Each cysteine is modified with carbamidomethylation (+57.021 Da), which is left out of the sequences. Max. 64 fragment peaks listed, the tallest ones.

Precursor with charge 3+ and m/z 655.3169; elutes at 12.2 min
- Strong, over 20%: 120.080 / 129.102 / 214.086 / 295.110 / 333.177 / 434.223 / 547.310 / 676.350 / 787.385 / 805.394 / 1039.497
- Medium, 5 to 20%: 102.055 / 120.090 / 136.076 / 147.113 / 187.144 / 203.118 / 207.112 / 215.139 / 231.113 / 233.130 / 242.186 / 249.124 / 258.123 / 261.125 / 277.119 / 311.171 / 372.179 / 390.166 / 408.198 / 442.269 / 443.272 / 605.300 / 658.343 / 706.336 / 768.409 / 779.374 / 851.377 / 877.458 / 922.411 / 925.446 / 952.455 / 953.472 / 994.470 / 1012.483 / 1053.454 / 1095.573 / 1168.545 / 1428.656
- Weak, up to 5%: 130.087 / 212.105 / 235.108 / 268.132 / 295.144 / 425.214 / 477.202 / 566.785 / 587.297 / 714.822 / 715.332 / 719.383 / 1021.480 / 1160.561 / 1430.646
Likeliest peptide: FM[Oxidation]LKPYESFEELTGEK
Probability: 99%
Competing matches: none found
PTMs: oxidation on M2; Chemical formula: C90H134N18O29S; Precursor mass error: +0.2 ppm; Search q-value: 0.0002
Assignments: 102.06 Imm-E, 120.08 Imm-F, 129.10 y1-H2O, 130.09 y1-NH3, 136.08 Imm-Y, 147.11 y1, 187.14 internal LT-CO, 207.11 internal SF-CO, 215.14 internal LT, 231.11 b2-CH4SO, 233.13 internal M[Oxidation]L-CO, 235.11 internal SF, 242.19 internal LK, 249.12 internal FE-CO, 261.13 internal M[Oxidation]L, 277.12 internal FE, 295.11 b2, 333.18 y3, 372.18 internal EEL, 390.17 internal PYE, 408.20 b3, 434.22 y4, 547.31 y5, 658.34 y6-H2O, 676.35 y6, 714.82 y12++, 779.37 b6-NH3, 787.39 y7-H2O, 805.39 y7, 925.45 b7, 952.46 y8, 994.47 b8-H2O, 1012.48 b8, 1021.48 y9-H2O, 1039.50 y9, 1168.55 y10, 1428.66 y12

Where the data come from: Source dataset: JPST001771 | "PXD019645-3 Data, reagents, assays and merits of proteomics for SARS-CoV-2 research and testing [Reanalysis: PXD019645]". Recorded for this sample: material: cells. The peptides result from digestion with trypsin. Spectrometer: Orbitrap Fusion Lumos.